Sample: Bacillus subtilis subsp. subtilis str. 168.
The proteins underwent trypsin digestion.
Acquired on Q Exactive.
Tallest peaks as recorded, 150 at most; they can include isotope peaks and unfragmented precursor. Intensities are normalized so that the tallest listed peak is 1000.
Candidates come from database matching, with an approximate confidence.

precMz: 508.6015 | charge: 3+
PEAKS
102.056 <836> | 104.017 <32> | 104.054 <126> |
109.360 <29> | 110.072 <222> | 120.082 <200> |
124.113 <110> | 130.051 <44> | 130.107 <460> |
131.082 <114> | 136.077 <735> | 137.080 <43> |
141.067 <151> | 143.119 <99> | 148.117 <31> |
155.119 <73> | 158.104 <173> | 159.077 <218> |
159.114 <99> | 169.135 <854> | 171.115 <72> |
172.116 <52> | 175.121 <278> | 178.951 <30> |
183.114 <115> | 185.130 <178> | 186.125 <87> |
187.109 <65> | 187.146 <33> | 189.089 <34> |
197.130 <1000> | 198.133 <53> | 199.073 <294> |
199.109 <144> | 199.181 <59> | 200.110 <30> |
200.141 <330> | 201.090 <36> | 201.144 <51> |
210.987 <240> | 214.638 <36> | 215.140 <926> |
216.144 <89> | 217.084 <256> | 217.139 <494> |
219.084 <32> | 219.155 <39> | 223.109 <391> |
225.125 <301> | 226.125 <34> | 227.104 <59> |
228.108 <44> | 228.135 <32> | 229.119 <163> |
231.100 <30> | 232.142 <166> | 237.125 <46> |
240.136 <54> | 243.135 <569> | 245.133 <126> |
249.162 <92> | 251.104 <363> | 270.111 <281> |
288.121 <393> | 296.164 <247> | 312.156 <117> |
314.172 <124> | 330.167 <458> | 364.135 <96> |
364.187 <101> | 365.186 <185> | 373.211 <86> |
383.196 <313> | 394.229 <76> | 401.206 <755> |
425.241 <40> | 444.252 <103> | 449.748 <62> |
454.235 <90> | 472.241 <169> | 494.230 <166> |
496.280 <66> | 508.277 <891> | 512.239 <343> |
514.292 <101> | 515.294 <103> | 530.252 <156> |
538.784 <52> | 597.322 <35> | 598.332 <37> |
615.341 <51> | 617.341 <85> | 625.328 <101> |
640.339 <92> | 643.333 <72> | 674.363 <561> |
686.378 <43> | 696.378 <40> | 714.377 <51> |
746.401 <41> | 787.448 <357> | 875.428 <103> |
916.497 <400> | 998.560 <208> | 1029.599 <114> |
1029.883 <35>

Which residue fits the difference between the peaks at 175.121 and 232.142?
The match is glycine (G): gap 57.021, residue mass 57.021.

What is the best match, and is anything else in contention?
IMSYIEIGKQEGR
Confidence: almost certain
Alternative assignments: none in contention

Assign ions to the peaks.
- immonium E, 102.056
- immonium M, 104.054
- immonium Y, 136.077
- immonium Y 13C, 137.080
- y1, 175.121
- a2, 217.139
- y2, 232.142
- b2, 245.133
- y7^2+, 394.229
- y8-H2O^2+, 449.748
- y9^2+, 515.294
- y5, 617.341
- y11^2+, 640.339
- y6, 674.363
- y7, 787.448
- y8, 916.497

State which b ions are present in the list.
b2.

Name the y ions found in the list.
y1, y2, y5, y6, y7, y8, y9 and y11.